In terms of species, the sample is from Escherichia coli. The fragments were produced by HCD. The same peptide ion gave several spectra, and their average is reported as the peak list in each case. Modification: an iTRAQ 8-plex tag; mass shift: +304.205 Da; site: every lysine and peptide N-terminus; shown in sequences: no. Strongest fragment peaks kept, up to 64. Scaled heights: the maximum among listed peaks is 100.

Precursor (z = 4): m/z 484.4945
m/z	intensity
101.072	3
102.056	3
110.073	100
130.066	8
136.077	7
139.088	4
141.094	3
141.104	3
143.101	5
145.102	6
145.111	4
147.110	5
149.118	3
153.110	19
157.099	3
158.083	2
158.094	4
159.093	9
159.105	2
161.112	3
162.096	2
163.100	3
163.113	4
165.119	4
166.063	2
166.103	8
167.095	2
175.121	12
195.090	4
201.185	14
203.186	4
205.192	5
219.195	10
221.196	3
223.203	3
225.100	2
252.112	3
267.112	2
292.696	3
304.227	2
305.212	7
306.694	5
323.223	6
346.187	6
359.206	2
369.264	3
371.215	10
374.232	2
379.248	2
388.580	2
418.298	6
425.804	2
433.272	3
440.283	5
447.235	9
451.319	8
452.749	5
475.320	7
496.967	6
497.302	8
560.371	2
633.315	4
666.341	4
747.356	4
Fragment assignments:
175.121 → y1
346.187 → y3
447.235 → y4
633.315 → y5
747.356 → y6
418.298 → b1
475.320 → b2
306.694 → b3 2+
371.215 → b4 2+
452.749 → b5 2+
158.094 → y1-NH3
167.095 → int(GH-CO)
195.090 → int(GH)
252.112 → int(HN)
267.112 → int(HE)
102.056 → Imm-E
110.073 → Imm-H
136.077 → Imm-Y
159.093 → Imm-W
305.212 → intact tag
Call: IGHEYFHNWTGNR
Estimated confidence: 99%
Mods: only the fixed ones; Formula: C81[13C]7H123N26[15N]O23; Calculated monoisotopic mass: 1933.9490 Da; Source protein: Aminopeptidase N (pepN, P04825); Residues: 295-307; Protein's organism: Escherichia coli; Stretches of unproven order: F6-H7, G11-N12